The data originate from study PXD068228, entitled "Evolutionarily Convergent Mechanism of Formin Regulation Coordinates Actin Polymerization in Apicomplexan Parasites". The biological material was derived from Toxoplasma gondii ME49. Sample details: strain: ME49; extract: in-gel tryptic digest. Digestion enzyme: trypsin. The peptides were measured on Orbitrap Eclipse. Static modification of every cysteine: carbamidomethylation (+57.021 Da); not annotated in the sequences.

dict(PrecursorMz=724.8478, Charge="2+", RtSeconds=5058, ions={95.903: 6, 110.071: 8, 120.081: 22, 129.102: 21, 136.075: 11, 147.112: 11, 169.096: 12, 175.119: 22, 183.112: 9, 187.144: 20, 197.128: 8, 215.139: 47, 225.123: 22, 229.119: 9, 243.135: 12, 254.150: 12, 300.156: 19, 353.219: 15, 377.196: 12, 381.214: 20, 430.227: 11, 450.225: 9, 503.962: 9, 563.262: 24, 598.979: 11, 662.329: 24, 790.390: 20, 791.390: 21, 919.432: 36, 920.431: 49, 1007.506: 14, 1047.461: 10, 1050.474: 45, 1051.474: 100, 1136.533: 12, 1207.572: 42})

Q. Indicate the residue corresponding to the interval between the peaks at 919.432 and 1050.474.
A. With a residue mass of 131.040, methionine (M) matches the gap of 131.042.

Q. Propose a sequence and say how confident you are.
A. ELGVMEQVADAMR
Certainty: 0.99

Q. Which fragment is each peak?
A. 175.119 y1, 215.139 a2, 225.123 b2-H2O, 243.135 b2, 300.156 b3, 377.196 y3, 381.214 b4-H2O, 563.262 y5, 662.329 y6, 790.390 y7, 919.432 y8, 1050.474 y9

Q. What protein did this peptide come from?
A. Anonymous antigen-1, putative (TGME49_312630, S8ERI9), residues 1167 to 1179.

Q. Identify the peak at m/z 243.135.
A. It is b2 at m/z 243.135: the first 2 residues (EL), charge 1+.